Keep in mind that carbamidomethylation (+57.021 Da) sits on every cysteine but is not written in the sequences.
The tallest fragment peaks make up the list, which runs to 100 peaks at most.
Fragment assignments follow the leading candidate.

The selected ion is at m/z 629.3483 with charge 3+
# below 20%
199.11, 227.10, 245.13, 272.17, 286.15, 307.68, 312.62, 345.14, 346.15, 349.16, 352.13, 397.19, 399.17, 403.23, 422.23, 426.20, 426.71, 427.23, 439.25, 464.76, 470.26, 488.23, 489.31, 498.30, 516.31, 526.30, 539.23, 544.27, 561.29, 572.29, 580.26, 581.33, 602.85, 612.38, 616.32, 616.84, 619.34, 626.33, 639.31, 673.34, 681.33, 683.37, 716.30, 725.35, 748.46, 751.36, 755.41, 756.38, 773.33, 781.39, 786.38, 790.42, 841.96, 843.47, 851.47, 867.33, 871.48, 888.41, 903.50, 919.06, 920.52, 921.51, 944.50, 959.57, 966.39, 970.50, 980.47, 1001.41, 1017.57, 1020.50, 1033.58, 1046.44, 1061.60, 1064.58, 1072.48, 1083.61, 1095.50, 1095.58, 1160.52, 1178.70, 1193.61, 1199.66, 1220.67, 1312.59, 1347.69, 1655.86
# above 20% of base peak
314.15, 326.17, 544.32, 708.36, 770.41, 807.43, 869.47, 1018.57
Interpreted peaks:
m/z 561.29: y5
m/z 708.36: y6
m/z 807.43: y7
m/z 920.52: y8
m/z 1017.57: y9
m/z 544.32: b5
m/z 770.41: b7
m/z 869.47: b8
m/z 1178.70: b11
m/z 544.27: y5-NH3
m/z 790.42: y7-NH3
m/z 903.50: y8-NH3
m/z 427.23: b4-H2O
m/z 526.30: b5-H2O
m/z 851.47: b8-H2O
m/z 1061.60: b10-H2O
m/z 326.17: internal VPE
Proposed peptide: IPFSVPEVPLVFQGQTK (prob. 90%)
Modifications: none
Mass error: -6.3 ppm
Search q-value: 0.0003
Taxon: Mus musculus
Observed mass: 1885.023 Da
Residues whose order the peaks leave open: I1-V5, P6-E7, Q13-K17

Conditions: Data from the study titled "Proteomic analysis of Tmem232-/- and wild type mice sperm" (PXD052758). Sampled organism(s): Mus musculus. Recorded for this sample: material: sperm from caudal epididymis; time: 8 weeks old; multiplexed genotypes: Tmem232 knockout and wild type. Digestion was done with trypsin. The data come from timsTOF Pro. Processing: isotope clusters collapsed and converted to charge 1; other peaks left as measured.